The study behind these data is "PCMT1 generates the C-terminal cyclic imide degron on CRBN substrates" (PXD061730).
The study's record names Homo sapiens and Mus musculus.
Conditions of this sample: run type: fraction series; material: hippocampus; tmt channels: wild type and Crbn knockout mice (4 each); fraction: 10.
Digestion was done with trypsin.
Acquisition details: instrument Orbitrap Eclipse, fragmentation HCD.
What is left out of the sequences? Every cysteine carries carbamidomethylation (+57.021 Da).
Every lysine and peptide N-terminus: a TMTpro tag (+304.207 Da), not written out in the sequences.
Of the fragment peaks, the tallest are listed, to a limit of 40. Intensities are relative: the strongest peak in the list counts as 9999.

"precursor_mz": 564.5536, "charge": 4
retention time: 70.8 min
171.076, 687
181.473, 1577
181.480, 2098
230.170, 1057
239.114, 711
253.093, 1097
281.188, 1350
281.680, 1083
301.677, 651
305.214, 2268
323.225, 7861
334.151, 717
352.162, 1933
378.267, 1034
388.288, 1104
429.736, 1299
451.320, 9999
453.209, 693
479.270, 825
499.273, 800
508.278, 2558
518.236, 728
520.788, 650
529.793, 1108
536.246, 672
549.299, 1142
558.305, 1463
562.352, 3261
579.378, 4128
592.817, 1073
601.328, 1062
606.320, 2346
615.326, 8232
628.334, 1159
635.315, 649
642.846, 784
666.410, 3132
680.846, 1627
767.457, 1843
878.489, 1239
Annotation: 451.32 is y1 +K | 579.38 is y2 +Q | 666.41 is y3 +S | 767.46 is y4 +T | 429.74 is b5++ | 479.27 is b6++ +V | 529.79 is b7++ +T | 558.31 is b8++ +G | 615.33 is b9++ +N | 680.85 is b10++ +M | 562.35 is y2-NH3 | 281.68 is y2-NH3++ | 878.49 is y5-NH3 | 520.79 is b7-H2O++ | 549.30 is b8-H2O++ | 606.32 is b9-H2O++ | 239.11 is internal-HT | 253.09 is internal-DH | 305.21 is tag ion
First choice: VDHTTVTGNMQTSQK
Conf.: 0.99
Modified residues: only the fixed ones | Formula: C82[13C]14H161N23[15N]4O32S | Theoretical neutral mass: 2254.1873 Da | Matched intensity: 61% | Backbone bonds with an ion: 10 of 14 | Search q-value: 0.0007 | Species: Mus musculus | Neutral mass: 2254.185 Da | Stretches of unproven order: V1-T5